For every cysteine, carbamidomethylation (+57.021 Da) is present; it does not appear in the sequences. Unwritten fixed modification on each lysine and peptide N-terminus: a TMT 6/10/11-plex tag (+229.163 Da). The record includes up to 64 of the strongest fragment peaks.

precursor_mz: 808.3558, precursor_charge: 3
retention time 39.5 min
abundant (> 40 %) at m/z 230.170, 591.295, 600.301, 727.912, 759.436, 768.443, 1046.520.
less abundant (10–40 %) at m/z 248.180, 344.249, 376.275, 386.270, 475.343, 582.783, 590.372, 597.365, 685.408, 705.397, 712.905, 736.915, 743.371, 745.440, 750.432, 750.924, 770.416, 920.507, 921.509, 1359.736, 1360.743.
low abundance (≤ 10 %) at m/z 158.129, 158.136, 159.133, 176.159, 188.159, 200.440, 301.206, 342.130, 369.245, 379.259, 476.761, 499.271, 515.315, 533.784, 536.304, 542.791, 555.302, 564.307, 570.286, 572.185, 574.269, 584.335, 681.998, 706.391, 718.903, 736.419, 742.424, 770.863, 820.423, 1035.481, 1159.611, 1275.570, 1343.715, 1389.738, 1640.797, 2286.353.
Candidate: RES[Phospho]RQES[Phospho]DPEDDDVK, 99%
PTMs: phosphorylation on S3 and phosphorylation on S7
Theoretical neutral mass: 2422.0456 Da
Precursor mass error: -0.0 ppm
Explained intensity: 23%
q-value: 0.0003
Organism: Homo sapiens
Order not fixed by the main ion series: S3-D8, P9-E10
Peak assignments:
230.170  cleaved tag
376.275  y1
386.270  b1
475.343  y2
499.271  b6-H3PO4++
515.315  b2
584.335  b3-H3PO4
590.372  y3
705.397  y4
820.423  y5
1046.520  y7

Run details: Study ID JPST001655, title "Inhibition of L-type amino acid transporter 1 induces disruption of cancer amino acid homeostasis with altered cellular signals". organism=Homo sapiens. Phosphoproteomics of three human biliary tract cancer cell lines treated briefly with the LAT1 inhibitor JPH203 versus untreated controls. Cells were treated for 15 or 30 minutes to find immediate phosphorylation signaling changes. Conditions of this sample: material: biliary tract cancer cells; strain: KKU-100; time: 30 min; extract: Fe(III)-IMAC phosphopeptide enrichment. Proteins were cut into peptides with trypsin. Measurements were performed with Q Exactive as the instrument.